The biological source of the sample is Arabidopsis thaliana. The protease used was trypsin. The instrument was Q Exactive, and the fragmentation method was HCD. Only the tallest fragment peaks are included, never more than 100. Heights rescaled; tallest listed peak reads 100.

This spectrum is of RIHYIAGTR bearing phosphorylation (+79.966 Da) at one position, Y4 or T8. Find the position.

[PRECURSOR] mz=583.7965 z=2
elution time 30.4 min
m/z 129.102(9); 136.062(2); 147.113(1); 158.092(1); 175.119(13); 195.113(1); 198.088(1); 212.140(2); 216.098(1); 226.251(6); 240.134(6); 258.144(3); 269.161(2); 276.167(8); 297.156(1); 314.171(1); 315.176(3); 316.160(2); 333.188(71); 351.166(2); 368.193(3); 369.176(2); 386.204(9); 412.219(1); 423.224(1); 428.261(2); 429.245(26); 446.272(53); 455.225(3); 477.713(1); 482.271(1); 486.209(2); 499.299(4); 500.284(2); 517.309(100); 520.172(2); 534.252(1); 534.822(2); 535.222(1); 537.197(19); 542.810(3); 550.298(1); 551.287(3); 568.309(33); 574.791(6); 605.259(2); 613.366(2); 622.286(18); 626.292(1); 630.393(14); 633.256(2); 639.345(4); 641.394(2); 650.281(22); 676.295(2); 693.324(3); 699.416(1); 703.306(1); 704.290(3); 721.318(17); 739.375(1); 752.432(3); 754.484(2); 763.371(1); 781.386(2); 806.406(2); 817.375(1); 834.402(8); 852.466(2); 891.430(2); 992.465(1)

Y4 bears the modification, and the peptide is RIHY[Phospho]IAGTR. On the basis of y(3) at 333.188, y(5) at 517.309 and b(4) at 650.281, the site that fits is Y4, not T8.

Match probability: 0.98
What each peak is:
m/z 175.119: y(1)
m/z 276.167: y(2)
m/z 333.188: y(3)
m/z 517.309: y(5)
m/z 650.281: b(4)
m/z 763.371: b(5)
m/z 834.402: b(6)
m/z 891.430: b(7)
m/z 992.465: b(8)
m/z 158.092: y(1)-NH3
m/z 315.176: y(3)-H2O
m/z 316.160: y(3)-NH3
m/z 499.299: y(5)-H2O
m/z 500.284: y(5)-NH3
m/z 633.256: b(4)-NH3
m/z 817.375: b(6)-NH3
m/z 622.286: a(4)
m/z 806.406: a(6)
m/z 574.791: prec-H2O 2+